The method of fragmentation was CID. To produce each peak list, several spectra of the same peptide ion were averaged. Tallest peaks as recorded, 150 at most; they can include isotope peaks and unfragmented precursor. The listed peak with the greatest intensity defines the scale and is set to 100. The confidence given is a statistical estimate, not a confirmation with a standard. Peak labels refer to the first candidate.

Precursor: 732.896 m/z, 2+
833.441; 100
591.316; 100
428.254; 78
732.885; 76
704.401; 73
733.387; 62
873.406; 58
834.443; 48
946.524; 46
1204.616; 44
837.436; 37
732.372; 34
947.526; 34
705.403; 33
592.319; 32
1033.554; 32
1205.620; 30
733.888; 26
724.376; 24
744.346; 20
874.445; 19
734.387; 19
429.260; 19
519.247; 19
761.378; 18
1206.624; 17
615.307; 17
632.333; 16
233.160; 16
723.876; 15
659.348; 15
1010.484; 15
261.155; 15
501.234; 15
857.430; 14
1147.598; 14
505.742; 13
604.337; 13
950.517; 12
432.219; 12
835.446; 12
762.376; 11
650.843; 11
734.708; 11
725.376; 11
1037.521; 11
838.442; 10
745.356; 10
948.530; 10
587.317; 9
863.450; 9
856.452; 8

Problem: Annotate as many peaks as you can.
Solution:
ion	m/z
a2	233.160
b2	261.155
y4	428.254
y4 isotope	429.260
b4	432.219
b5-H2O	501.234
b5	519.247
y5	591.316
y5 isotope	592.319
a6	604.337
b6-NH3	615.307
b6	632.333
y12-NH3^2	650.843
y12^2	659.348
y6	704.401
y6 isotope	705.403
prec-H2O^2	723.876
prec-NH3^2	724.376
prec^2	732.885
a7	733.387
a7 isotope	734.387
b7-NH3	744.346
b7-NH3 isotope	745.356
b7	761.378
b7 isotope	762.376
y7	833.441
y7 isotope	834.443
y7 2nd isotope	835.446
b8-H2O	856.452
b8-NH3	857.430
b8	874.445
y8	946.524
y8 isotope	947.526
y8 2nd isotope	948.530
y9	1033.554
b9	1037.521
y10	1147.598
y11	1204.616
y11 isotope	1205.620
y11 2nd isotope	1206.624

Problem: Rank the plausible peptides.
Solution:
1) FLGNSLEIYPVGR - 0.99

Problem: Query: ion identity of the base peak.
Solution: m/z 833.441 is labelled y7, which refers to the last 7 residues (EIYPVGR), charge 1+.

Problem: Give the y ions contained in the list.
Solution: y4, y5, y6, y7, y8, y9, y10, y11 and y12.